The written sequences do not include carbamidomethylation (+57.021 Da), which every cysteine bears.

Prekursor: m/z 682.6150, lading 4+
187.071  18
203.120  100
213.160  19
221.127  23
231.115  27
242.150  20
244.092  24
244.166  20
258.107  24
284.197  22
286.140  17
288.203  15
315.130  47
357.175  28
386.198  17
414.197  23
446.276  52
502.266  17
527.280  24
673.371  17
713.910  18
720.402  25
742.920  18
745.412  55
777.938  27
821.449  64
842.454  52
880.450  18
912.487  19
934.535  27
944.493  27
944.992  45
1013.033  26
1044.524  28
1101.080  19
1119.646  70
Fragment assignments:
187.071	internal-AD
213.160	internal-VI
242.150	b3+
244.092	internal-GAD
258.107	internal-ADA
284.197	internal-AVI
286.140	internal-DAV
315.130	internal-GADA
357.175	b4+
527.280	b6+
713.910	y13++
720.402	y6+
777.938	y15++
821.449	y7+
842.454	y16++
912.487	y18-CH4SO++
934.535	y8+
944.493	y18++
944.992	b20-H2O++
1101.080	y21++
1119.646	y10+
Interpretation: LGADAVIAEGM[Oxidation]EAGGHIGKLTTMTLVR 90%
Mods: oxidation on M11; Elemental formula: C116H199N33O38S2; Monoisotopic mass: 2726.4095 Da; Share of listed intensity explained: 58%; Backbone bonds with an ion: 11 of 26; Source protein: Probable nitronate monooxygenase (fabK, A0AAX1K2D7); Residues whose order the peaks leave open: L1-A3, A5-V6, I7-E9, G10-M11, A13-G14, G15-I17, G18-K19, T22-R27

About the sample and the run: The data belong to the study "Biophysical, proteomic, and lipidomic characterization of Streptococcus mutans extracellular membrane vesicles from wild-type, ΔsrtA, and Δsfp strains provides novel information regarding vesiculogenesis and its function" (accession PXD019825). Organism(s): Streptococcus mutans serotype C. Experimental condition: material: cytoplasmic membrane; medium: Terleckyj defined medium; genotype: srtA deletion. Digestion: trypsin. Instrument = Q Exactive HF.